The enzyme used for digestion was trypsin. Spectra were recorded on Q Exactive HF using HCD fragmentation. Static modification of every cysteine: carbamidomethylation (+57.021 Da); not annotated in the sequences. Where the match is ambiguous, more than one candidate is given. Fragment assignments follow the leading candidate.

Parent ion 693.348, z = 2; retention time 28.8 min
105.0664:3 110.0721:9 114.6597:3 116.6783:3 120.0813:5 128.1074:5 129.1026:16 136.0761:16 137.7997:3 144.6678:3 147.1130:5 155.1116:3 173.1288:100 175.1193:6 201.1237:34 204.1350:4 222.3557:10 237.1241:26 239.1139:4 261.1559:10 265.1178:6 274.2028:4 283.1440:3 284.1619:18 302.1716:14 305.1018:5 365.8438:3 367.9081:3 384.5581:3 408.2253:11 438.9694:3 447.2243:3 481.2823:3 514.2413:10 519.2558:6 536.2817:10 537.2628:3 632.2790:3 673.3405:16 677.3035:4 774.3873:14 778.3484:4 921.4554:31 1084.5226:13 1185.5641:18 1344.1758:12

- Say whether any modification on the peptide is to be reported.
  No, none.

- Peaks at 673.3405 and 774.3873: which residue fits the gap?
  For a gap of 101.0468, the match is threonine (T), with residue mass 101.0477.

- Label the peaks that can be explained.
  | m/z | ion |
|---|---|
| 110.0721 | Imm-H |
| 120.0813 | Imm-F |
| 129.1026 | y1-H2O |
| 136.0761 | Imm-Y |
| 147.1130 | y1 |
| 173.1288 | a2 |
| 201.1237 | b2 |
| 204.1350 | y2 |
| 237.1241 | internal TY-CO |
| 239.1139 | internal TH |
| 261.1559 | y3 |
| 265.1178 | internal TY |
| 284.1619 | b3-H2O |
| 302.1716 | b3 |
| 408.2253 | y4 |
| 447.2243 | b4-H2O |
| 514.2413 | internal FTHQ |
| 519.2558 | y5-NH3 |
| 536.2817 | y5 |
| 673.3405 | y6 |
| 774.3873 | y7 |
| 921.4554 | y8 |
| 1084.5226 | y9 |
| 1185.5641 | y10 |

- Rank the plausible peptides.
  - SITYFTHQFGGK	high, 99%

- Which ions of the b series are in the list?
  b2 and b3.

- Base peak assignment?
  Peak m/z 173.1288 -> a2: the first 2 residues (SI), charge 1+, minus CO.

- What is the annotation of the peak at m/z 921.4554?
  Identity of m/z 921.4554: y8 - the last 8 residues (FTHQFGGK), charge 1+.

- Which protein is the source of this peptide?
  ACT domain-containing protein (SMACR_02388, A0A8S8ZRP7), residues 235 to 246.